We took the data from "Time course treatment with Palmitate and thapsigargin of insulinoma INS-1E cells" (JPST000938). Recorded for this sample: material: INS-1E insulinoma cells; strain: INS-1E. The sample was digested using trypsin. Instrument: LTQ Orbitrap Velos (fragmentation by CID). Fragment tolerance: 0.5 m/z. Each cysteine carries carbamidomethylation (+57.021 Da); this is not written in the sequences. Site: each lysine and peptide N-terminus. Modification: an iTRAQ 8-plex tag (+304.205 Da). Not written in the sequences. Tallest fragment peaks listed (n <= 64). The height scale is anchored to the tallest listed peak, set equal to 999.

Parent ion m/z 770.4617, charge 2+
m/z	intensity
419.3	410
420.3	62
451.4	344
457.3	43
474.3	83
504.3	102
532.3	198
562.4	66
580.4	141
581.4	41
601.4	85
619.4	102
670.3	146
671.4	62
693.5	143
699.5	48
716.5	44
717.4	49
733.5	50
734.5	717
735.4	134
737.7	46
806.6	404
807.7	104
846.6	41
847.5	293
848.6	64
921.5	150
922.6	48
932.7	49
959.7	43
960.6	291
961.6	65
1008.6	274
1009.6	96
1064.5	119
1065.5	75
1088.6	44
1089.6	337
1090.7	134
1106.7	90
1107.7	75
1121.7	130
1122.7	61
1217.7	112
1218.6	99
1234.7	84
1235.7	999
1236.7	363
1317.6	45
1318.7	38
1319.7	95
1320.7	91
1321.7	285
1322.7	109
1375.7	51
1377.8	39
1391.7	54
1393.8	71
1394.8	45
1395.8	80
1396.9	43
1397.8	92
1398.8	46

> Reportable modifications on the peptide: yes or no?
The answer is no.

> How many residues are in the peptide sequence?
Residue count: 8.

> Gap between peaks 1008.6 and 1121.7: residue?
They sit 113.1 apart, and that matches leucine or isoleucine (L/I) (residue mass 113.1).

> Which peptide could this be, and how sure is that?
NLSDLLEK (99%)

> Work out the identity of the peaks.
734.5 [b4+] | 419.3 [b1+] | 806.6 [y4+] | 451.4 [y1+] | 1089.6 [b7+] | 847.5 [b5+] | 960.6 [b6+] | 1008.6 [y6+] | 532.3 [b2+] | 921.5 [y5+] | 693.5 [y3+] | 580.4 [y2+] | 1090.7 [b7+ isotope] | 735.4 [b4+ isotope] | 1121.7 [y7+] | 807.7 [y4+ isotope] | 619.4 [b3+] | 504.3 [a2+] | 1009.6 [y6+ isotope] | 601.4 [b3-H2O+] | 562.4 [y2-H2O+] | 961.6 [b6+ isotope] | 848.6 [b5+ isotope] | 420.3 [b1+ isotope] | 1122.7 [y7+ isotope] | 717.4 [b4-NH3+] | 932.7 [a6+] | 922.6 [y5+ isotope] | 716.5 [b4-H2O+] | 581.4 [y2+ isotope]